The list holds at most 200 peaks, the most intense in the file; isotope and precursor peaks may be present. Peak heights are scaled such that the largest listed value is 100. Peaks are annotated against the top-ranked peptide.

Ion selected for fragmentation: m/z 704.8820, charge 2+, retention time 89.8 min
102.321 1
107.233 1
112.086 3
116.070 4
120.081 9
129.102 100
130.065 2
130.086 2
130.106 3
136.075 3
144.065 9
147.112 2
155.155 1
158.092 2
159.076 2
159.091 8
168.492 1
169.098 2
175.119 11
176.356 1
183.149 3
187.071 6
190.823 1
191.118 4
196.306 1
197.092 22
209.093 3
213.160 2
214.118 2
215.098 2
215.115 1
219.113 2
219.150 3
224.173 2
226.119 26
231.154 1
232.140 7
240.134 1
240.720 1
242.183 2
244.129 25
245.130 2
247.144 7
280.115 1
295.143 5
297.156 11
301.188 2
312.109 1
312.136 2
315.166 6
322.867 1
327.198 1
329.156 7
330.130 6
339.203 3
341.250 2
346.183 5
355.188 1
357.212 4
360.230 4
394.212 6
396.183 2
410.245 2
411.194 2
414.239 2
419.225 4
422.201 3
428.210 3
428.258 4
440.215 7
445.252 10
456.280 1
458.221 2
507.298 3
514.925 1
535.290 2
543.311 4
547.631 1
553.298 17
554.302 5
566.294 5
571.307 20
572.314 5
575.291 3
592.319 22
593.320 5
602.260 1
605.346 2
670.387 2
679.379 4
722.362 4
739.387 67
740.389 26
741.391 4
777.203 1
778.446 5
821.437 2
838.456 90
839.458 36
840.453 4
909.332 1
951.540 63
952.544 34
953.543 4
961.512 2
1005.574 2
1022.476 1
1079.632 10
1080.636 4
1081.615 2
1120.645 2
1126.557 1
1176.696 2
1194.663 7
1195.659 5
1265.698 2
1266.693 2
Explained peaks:
175.119 → y1
232.140 → y2
346.183 → y3
445.252 → y4
592.319 → y5
739.387 → y6
838.456 → y7
951.540 → y8
1079.632 → y9
1194.663 → y10
1265.698 → y11
144.065 → b1
330.130 → b3
458.221 → b4
571.307 → b5
158.092 → y1-NH3
215.115 → y2-NH3
329.156 → y3-NH3
575.291 → y5-NH3
722.362 → y6-NH3
821.437 → y7-NH3
197.092 → b2-H2O
440.215 → b4-H2O
553.298 → b5-H2O
116.070 → a1
543.311 → a5
159.076 → int. AD-CO
187.071 → int. AD
213.160 → int. LV
214.118 → int. VN
219.150 → int. VF-CO
244.129 → int. DK
247.144 → int. VF
295.143 → int. FF
315.166 → int. ADK
357.212 → int. DKL
360.230 → int. LVF
394.212 → int. VFF
456.280 → int. DKLV
507.298 → int. LVFF
112.086 → Imm-R-NH3
120.081 → Imm-F
245.130 → int. DK isotope
554.302 → b5-H2O isotope
572.314 → b5 isotope
593.320 → y5 isotope
740.389 → y6 isotope
741.391 → y6 2nd isotope
839.458 → y7 isotope
952.544 → y8 isotope
953.543 → y8 2nd isotope
1080.636 → y9 isotope
1195.659 → y10 isotope
1266.693 → y11 isotope
Leading candidate: [Acetyl]-TADKLVFFVNGR
How sure: 99%
Mods: acetylation on the N-terminus
Error: -1.1 ppm
Organism: Homo sapiens
Order not shown by the fragments: none

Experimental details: In terms of species, the sample is from Homo sapiens. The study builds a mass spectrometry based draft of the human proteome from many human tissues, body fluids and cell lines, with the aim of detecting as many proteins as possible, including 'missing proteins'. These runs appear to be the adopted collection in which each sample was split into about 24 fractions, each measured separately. Proteolysis: trypsin. Spectra were acquired by HCD fragmentation.